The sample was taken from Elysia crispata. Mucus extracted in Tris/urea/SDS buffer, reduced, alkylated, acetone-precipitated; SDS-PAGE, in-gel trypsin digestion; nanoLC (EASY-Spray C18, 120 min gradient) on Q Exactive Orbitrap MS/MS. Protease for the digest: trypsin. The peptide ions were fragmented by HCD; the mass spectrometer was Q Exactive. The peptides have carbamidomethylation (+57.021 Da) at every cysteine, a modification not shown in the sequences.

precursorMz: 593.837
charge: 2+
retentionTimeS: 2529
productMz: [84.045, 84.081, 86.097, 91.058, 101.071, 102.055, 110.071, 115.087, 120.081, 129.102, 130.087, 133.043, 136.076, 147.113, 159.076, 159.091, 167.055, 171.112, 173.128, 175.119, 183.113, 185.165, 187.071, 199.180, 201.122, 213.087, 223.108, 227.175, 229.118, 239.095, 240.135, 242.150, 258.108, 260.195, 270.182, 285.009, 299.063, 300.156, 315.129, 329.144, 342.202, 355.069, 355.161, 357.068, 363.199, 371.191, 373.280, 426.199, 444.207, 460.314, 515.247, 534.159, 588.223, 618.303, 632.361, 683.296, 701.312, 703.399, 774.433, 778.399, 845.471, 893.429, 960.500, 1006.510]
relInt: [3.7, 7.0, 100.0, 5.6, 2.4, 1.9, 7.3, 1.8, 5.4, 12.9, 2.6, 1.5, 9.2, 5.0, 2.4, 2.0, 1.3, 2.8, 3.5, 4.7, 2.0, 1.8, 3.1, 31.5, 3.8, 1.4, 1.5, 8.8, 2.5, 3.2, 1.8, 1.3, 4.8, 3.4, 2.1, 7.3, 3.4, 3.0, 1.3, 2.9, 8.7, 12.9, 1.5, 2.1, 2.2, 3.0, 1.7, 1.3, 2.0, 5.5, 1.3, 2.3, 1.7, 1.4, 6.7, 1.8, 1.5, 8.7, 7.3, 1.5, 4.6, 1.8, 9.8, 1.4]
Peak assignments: 147.11 [y1 +K], 260.20 [y2 +I], 373.28 [y3 +L], 460.31 [y4 +S], 632.36 [y6 +GD], 703.40 [y7 +A], 774.43 [y8 +A], 845.47 [y9 +A], 960.50 [y10 +D], 227.18 [b2 +IL], 342.20 [b3 +D], 129.10 [y1-H2O], 130.09 [y1-NH3], 199.18 [a2], 159.08 [int(DA-CO)], 173.13 [int(SL-CO)], 183.11 [int(SL-H2O)], 187.07 [int(DA)], 201.12 [int(SL)], 229.12 [int(LD)], 258.11 [int(DAA)], 300.16 [int(LDA)], 315.13 [int(AAGD)], 329.14 [int(DAAA)], 371.19 [int(LDAA)], 84.08 [immonium K-NH3], 86.10 [immonium L/I]
Sequence: ILDAAAGDSLIK (prob. 99%)
Molecular formula: C52H91N13O18 | Calculated mass: 1185.6605 Da | Bond coverage: 9 of 11 | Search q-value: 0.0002 | Source protein: Carboxylesterase type B domain-containing protein (RRG08_015707, A0AAE1EGD1) | Organism: Elysia crispata | Residues the ladder does not order: G7-D8